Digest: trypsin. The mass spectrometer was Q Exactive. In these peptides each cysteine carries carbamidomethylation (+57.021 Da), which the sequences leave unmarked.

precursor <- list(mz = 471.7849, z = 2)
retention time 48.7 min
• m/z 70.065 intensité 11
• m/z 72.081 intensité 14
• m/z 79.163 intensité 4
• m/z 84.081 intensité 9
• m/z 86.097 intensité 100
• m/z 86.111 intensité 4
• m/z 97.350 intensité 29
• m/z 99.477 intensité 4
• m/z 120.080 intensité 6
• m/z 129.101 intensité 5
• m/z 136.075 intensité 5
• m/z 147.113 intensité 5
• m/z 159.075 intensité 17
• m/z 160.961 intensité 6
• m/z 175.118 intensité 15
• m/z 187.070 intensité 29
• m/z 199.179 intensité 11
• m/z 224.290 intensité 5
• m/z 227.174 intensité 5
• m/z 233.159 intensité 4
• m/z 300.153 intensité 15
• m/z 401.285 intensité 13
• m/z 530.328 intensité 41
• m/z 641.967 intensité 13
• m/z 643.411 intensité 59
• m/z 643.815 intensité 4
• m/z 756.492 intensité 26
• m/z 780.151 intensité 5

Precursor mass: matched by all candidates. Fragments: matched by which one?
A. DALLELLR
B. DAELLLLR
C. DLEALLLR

It is A, DALLELLR. Ion types: b and y; matched: 7 for A, 4 for B and 2 for C.

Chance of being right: 0.99
Fragment matches:
- 86.097: imm. L/I
- 159.075: a2
- 175.118: y1
- 187.070: b2
- 199.179: LL-CO internal
- 227.174: LL internal
- 300.153: b3
- 401.285: y3
- 530.328: y4
- 643.411: y5
- 756.492: y6